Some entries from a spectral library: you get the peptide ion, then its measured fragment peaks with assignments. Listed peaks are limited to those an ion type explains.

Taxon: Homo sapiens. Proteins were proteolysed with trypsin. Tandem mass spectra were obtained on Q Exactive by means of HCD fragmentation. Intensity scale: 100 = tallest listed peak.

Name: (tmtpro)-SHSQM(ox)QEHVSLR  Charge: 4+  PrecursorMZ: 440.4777
101.07 7 imm. Q
102.06 3 imm. E
110.07 100 imm. H
112.09 4 imm. R-NH3
158.09 7 y1-NH3
173.13 5 int. SL-CO
175.12 24 y1
201.12 4 int. SL
225.10 4 int. HS
265.16 6 b2++
288.20 4 y2
305.21 7 cleaved tag
306.18 6 y5++
308.67 8 b3++
363.70 6 b4-H2O++
372.70 5 b4++
375.23 20 y3
392.25 14 b1
474.30 20 y4
529.31 5 b2
611.36 15 y5
616.33 3 b3
740.41 4 y6
How sure: confident

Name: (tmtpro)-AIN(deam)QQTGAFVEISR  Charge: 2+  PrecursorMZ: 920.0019
102.06 8 imm. E
120.08 12 imm. F
158.09 5 y1-NH3
175.12 25 y1
215.14 6 int. EI-CO
229.12 6 int. IN(deam)
243.13 6 int. EI
244.09 6 int. N(deam)Q
245.12 7 y2-NH3
262.15 7 y2
305.21 23 cleaved tag
348.26 22 a1
375.23 21 y3
376.25 66 b1
461.34 8 a2
489.34 30 b2
504.28 6 y4
603.35 5 y5
604.36 45 b3
732.42 9 b4
750.41 6 y6
878.47 10 y8
979.52 9 y9
1089.58 6 b8
1107.58 9 y10
1217.63 14 y11-H2O
1218.62 24 y11-NH3
1235.64 100 y11
1333.65 8 y12-NH3
1350.67 35 y12
1463.75 10 y13
How sure: confident

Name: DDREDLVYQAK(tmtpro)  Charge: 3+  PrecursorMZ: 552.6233
101.07 9 imm. Q
136.08 100 imm. Y
226.16 2 y1++
292.13 6 int. YQ
305.21 9 cleaved tag
370.14 2 b3-NH3
387.16 2 b3
401.18 3 int. DRE
451.32 31 y1
516.20 9 b4
522.36 31 y2
559.25 3 b9-NH3++
614.21 3 b5-NH3
631.23 50 b5
633.39 11 y3-NH3
650.41 5 y3
716.32 4 a6
744.32 31 b6
813.48 3 y4
815.39 17 a7
843.38 24 b7
978.45 6 a8
1006.45 5 b8
How sure: confident

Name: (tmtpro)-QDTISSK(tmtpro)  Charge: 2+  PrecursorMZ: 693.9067
101.07 8 imm. Q
305.21 58 cleaved tag
405.28 20 a1
433.27 51 b1
451.32 68 y1
538.35 48 y2
548.30 100 b2
621.35 7 a3
625.38 88 y3
649.35 68 b3
734.44 24 a4
738.47 20 y4
744.42 12 b4-H2O
762.43 57 b4
831.45 11 b5-H2O
839.52 36 y5
849.46 26 b5
918.48 12 b6-H2O
936.49 9 b6
954.54 19 y6
How sure: confident

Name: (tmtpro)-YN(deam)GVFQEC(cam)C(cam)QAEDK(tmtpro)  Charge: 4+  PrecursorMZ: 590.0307
101.07 12 imm. Q
102.06 10 imm. E
120.08 100 imm. F
173.09 3 int. AE-CO
201.09 3 int. AE
230.11 2 int. QE-CO
240.10 3 int. QE-H2O
258.11 6 int. QE
272.07 6 int. EC(cam)-H2O
276.13 16 int. FQ
289.10 11 int. C(cam)Q
290.08 4 int. EC(cam)
305.21 14 cleaved tag
321.07 5 int. C(cam)C(cam)
405.18 6 int. FQE
418.14 4 int. QEC(cam)
440.28 6 a1
449.13 5 int. C(cam)C(cam)Q
451.32 39 y1
468.28 15 b1
565.21 3 int. FQEC(cam)
566.35 37 y2
583.30 25 b2
612.33 3 a3
640.33 70 b3
677.38 6 y3-H2O
695.39 20 y3
711.40 26 a4
721.38 3 b4-H2O
739.39 53 b4
766.43 12 y4
858.47 2 a5
886.46 10 b5
1014.52 3 b6
1143.56 2 b7
How sure: confident